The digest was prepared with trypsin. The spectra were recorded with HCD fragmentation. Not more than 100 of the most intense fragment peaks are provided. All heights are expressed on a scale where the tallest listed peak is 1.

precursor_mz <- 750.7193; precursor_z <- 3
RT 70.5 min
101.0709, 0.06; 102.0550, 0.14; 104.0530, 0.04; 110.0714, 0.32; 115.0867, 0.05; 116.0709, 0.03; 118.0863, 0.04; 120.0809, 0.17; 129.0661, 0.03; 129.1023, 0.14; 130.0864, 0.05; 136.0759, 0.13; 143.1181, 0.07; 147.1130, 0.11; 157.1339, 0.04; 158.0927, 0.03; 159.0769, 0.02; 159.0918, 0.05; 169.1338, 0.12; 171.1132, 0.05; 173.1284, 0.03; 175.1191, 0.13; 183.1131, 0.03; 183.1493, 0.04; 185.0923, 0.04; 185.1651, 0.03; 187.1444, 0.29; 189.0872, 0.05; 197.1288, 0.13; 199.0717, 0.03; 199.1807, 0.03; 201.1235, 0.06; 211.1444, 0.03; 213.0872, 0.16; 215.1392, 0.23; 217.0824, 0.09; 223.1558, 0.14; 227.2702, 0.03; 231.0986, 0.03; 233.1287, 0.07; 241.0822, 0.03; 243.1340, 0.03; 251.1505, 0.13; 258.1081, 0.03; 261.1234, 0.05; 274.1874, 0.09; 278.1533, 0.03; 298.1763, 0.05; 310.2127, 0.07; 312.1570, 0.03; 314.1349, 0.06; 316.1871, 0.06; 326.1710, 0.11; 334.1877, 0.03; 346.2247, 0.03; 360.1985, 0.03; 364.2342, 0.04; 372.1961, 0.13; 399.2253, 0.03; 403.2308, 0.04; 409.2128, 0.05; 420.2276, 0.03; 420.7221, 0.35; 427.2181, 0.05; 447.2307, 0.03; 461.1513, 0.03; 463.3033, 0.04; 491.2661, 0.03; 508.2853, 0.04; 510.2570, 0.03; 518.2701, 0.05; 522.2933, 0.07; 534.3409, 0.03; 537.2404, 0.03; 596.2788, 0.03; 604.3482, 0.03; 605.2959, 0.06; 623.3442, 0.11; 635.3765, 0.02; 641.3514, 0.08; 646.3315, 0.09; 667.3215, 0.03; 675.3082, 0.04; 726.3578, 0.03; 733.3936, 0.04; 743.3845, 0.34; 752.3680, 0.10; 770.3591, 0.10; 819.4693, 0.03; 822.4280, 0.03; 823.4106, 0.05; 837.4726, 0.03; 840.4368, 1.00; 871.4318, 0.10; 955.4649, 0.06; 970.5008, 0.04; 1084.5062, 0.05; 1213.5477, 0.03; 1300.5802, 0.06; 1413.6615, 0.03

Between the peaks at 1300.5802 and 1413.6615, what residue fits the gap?
The two peaks differ by 113.0813; this matches leucine or isoleucine (L/I), residue mass 113.0841.

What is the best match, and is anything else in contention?
TLTPDIPVLSEEDPPGWEVR [near certain]

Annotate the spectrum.
840.4368: y7
420.7221: y7^2+
743.3845: y6
187.1444: a2
215.1392: b2
213.0872: internal PD
102.0550: imm E
372.1961: y6^2+
175.1191: y1
197.1288: b2-H2O
326.1710: internal PDI
623.3442: b6-H2O
274.1874: y2
646.3315: y5
217.0824: internal SE
641.3514: b6
310.2127: internal IPV
522.2933: internal PDIPV
314.1349: internal TPD
1300.5802: y11
201.1235: internal LS
316.1871: b3
955.4649: y8
298.1763: b3-H2O
427.2181: internal LTPD
189.0872: internal SE-CO
823.4106: y7-NH3
159.0918: imm W
1084.5062: y9
185.0923: internal PD-CO
403.2308: y3
183.1493: internal IP-CO
822.4280: y7-H2O
819.4693: b8-H2O
173.1284: internal LS-CO
837.4726: b8
183.1131: internal LS-H2O
510.2570: b5-H2O
211.1444: internal IP
199.0717: internal SE-H2O
1213.5477: y10
461.1513: internal SEED
1413.6615: y12
726.3578: y6-NH3
158.0927: y1-NH3
635.3765: internal PDIPVL